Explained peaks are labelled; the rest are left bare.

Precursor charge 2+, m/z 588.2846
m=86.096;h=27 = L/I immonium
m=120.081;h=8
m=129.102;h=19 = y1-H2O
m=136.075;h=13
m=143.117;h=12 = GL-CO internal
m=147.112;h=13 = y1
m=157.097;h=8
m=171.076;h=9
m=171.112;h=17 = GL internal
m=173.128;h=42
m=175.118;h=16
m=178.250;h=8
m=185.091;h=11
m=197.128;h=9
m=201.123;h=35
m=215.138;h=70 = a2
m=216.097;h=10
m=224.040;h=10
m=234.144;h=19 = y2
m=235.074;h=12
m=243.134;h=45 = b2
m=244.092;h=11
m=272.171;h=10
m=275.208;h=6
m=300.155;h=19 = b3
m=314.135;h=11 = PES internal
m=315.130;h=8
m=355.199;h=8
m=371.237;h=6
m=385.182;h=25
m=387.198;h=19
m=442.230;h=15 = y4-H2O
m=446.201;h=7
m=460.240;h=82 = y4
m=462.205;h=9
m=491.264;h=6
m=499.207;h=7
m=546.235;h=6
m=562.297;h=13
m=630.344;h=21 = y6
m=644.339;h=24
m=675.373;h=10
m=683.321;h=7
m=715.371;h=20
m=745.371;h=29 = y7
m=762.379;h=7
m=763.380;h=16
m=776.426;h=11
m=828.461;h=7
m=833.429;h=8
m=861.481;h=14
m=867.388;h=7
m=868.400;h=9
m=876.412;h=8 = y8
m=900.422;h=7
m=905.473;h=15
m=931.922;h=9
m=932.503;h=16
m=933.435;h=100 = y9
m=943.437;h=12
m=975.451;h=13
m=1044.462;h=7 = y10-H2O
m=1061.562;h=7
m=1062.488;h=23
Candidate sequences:
  LEGMDGLPESK 99%
Formula: C49H82N12O19S | Calculated monoisotopic mass: 1174.5540 Da | Explained intensity: 47% | Measured neutral mass: 1174.555 Da

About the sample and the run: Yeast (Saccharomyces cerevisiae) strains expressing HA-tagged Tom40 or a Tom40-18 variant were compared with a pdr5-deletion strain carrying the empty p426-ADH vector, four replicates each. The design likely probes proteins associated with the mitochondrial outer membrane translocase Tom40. Recorded for this sample: organism: Saccharomyces cerevisiae. Proteins were proteolysed with trypsin. Fragmentation used: HCD.